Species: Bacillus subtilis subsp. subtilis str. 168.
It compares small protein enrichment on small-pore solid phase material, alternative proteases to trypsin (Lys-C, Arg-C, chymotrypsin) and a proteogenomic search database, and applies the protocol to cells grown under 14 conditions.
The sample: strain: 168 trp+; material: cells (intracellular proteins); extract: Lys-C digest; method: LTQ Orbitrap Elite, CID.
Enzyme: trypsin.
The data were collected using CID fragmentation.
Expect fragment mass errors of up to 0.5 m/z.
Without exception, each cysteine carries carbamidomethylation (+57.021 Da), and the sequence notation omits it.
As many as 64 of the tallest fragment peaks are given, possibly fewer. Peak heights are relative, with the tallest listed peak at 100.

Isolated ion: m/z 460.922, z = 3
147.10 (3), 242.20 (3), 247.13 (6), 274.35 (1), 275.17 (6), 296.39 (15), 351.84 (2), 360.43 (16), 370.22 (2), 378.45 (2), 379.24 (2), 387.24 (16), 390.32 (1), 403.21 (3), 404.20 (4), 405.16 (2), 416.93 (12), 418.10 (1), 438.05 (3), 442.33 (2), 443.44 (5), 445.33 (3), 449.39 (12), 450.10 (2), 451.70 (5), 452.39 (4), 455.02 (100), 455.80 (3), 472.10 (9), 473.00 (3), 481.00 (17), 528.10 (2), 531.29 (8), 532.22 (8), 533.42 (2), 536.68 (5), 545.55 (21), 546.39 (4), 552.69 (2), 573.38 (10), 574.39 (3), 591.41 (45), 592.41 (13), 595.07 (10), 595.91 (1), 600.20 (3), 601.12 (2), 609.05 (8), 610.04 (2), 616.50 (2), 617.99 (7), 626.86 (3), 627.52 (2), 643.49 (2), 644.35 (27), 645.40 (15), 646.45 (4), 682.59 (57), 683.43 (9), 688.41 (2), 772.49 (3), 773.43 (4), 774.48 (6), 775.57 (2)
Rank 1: QYEQLKPSFIK
Match confidence: 99%
Competing matches: n/a
Molecular formula: C65H101N15O18 | Intensity explained: 60% | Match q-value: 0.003 | Protein: Protein YukE (yukE, C0SP85) | Protein's organism: Bacillus subtilis | Observed mass: 1379.744 Da | Order not shown by the fragments: P7-I10
Ion assignments: 455.02 is precursor-H2O³⁺; 591.41 is y5; 644.35 is b5-H2O; 545.55 is y9²⁺; 481.00 is y8²⁺; 360.43 is y6²⁺; 645.40 is b5-H2O M+1; 296.39 is y5²⁺; 592.41 is y5 M+1; 416.93 is y7²⁺; 573.38 is y5-H2O; 609.05 is b10-H2O²⁺; 532.22 is b4-NH3; 531.29 is b4-H2O; 404.20 is b3-NH3; 626.86 is y10²⁺; 403.21 is b3-H2O; 242.20 is y2-H2O; 147.10 is y1; 574.39 is y5-H2O M+1; 533.42 is b4-NH3 M+1